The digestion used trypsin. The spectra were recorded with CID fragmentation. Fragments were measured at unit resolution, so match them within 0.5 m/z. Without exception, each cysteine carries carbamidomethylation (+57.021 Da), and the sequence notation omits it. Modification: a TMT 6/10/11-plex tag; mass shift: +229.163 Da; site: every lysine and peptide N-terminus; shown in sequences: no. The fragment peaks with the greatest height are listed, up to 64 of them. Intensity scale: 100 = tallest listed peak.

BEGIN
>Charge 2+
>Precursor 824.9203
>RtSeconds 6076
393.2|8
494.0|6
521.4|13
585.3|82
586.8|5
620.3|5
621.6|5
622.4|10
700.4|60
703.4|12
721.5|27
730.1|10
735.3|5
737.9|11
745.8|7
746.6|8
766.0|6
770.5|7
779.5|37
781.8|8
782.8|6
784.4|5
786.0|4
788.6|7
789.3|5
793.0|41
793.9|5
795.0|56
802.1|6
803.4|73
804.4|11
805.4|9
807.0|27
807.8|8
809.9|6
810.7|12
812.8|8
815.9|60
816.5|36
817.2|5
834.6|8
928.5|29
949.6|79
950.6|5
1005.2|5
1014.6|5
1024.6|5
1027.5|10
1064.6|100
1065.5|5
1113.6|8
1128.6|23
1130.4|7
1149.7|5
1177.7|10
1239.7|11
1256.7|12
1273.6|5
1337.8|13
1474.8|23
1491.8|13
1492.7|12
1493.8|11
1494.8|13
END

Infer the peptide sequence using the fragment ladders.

The precursor, m/z 824.9203 with charge state 2+, has neutral mass 1647.826 Da.

y ladder as read from the C-terminus, with water plus a proton (19.018) as the base:
y ion 585.3: +566.3 = an unread stretch
y ion 700.4: +115.1 = D
y ion 928.5: +228.1 = a gap that may be D + L/I, or E + V, or M + P, or N + N (this step gives no order)
y ion 1027.5: +99.0 = V
y ion 1128.6: +101.1 = T
y ion 1256.7: +128.1 = Q
Between the last y ion and the whole peptide (MH+): 392.1 = Y with the terminal +229.16

b-ion ladder, read starting at the N-terminus, from a single proton (1.007):
b1 393.2: +392.2 = Y with the terminal +229.16
b2 521.4: +128.2 = Q
b3 622.4: +101.0 = T
b4 721.5: +99.1 = V
b5 834.6: +113.1 = L/I
b6 949.6: +115.0 = D
b7 1064.6: +115.0 = D
b8 1177.7: +113.1 = L/I
b9 1337.8: +160.1 = C(+57.02)
b10 1474.8: +137.0 = H
Going from the last b ion to the whole peptide (MH+ minus water): 156.0 = R

Peptide matched to the spectrum: YQTVIDDICHR, computed mass 1647.824 Da. Telling L from I takes more than these masses.

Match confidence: confident, 99%
Fragment assignments:
* 1064.6 = b7
* 585.3 = y4
* 949.6 = b6
* 700.4 = y5
* 815.9 = precursor-H2O 2+
* 928.5 = y7
* 721.5 = b4
* 1474.8 = b10
* 1128.6 = y9
* 521.4 = b2
* 1337.8 = b9
* 703.4 = b4-H2O
* 1256.7 = y10
* 1239.7 = y10-NH3
* 622.4 = b3
* 1027.5 = y8
* 1177.7 = b8
* 834.6 = b5
* 393.2 = b1
* 1149.7 = a8
* 1065.5 = b7 13C
* 950.6 = b6 13C